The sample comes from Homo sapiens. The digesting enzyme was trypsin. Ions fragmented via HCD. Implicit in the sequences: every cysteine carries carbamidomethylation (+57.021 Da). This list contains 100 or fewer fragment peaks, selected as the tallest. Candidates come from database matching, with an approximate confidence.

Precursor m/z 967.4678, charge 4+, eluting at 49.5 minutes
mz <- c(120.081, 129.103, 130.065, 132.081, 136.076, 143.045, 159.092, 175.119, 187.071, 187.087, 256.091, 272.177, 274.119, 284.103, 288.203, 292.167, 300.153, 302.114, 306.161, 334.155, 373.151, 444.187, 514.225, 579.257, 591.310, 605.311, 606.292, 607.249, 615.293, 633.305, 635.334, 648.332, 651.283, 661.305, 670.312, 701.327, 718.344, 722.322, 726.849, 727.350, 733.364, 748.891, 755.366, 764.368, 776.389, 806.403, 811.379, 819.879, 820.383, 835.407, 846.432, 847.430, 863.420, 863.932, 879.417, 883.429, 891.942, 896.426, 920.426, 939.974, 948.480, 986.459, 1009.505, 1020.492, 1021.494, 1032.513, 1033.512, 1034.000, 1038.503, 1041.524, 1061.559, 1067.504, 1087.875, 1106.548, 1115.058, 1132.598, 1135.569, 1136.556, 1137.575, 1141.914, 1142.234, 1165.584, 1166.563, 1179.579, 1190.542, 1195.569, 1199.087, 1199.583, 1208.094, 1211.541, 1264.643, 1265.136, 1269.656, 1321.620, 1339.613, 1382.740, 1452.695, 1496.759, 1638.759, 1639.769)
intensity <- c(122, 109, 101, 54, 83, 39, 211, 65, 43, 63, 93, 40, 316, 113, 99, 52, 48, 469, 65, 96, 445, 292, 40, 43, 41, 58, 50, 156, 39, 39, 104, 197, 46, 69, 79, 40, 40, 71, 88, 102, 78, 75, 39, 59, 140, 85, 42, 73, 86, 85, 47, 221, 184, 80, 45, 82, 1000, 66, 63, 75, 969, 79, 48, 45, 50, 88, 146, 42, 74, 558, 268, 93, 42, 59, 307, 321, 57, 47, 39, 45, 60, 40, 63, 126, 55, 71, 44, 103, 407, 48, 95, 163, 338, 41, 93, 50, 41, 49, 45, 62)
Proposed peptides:
* DWAAYKQGFGSQLGEFWLGNDNIHALTAQGSSELR	99%
Modifications: none; Chemical formula: C173H252N48O54; Source protein: Ficolin-1 (FCN1, O00602); Position in protein: 171-205; Organism: Homo sapiens; Neutral mass: 3865.842 Da; Order not fixed by the main ion series: D1-W2, K6-G8, G10-S11, G19-N20, S31-E33
Interpreted peaks: immonium F (120.081), immonium Y (136.076), immonium W (159.092), y1 (175.119), internal GE (187.071), a2 (274.119), b2-H2O (284.103), y2 (288.203), internal YK (292.167), internal LGE (300.153), b2 (302.114), internal FW-CO (306.161), internal FW (334.155), b3 (373.151), b4 (444.187), a5 (579.257), y5 (591.310), b5 (607.249), y12++ (635.334), y6 (648.332), b12-H2O++ (661.305), b12++ (670.312), b13-NH3++ (718.344), b13++ (726.849), b13++ iso1 (727.350), y14++ (748.891), b14++ (755.366), y7 (776.389), y15++ (806.403), b15-NH3++ (811.379), b15++ (819.879), b15++ iso1 (820.383), y8 (847.430), y17-NH3++ (883.429), y17++ (891.942), b8 (920.426), y18-NH3++ (939.974), y9 (948.480), b17++ (986.459), y19-H2O++ (1032.513), b18-H2O++ (1034.000), y19++ (1041.524), y10 (1061.559), b9 (1067.504), y20-NH3++ (1106.548), y20++ (1115.058), y11 (1132.598), y31+++ (1141.914), y32+++ (1165.584), y21++ (1179.579), y22-H2O++ (1199.087), y22-NH3++ (1199.583), y22++ (1208.094), b11 (1211.541), y23++ (1264.643), y23++ iso1 (1265.136), y12 (1269.656), b12 (1339.613), y13 (1382.740), b13 (1452.695), b15 (1638.759), b15 iso1 (1639.769)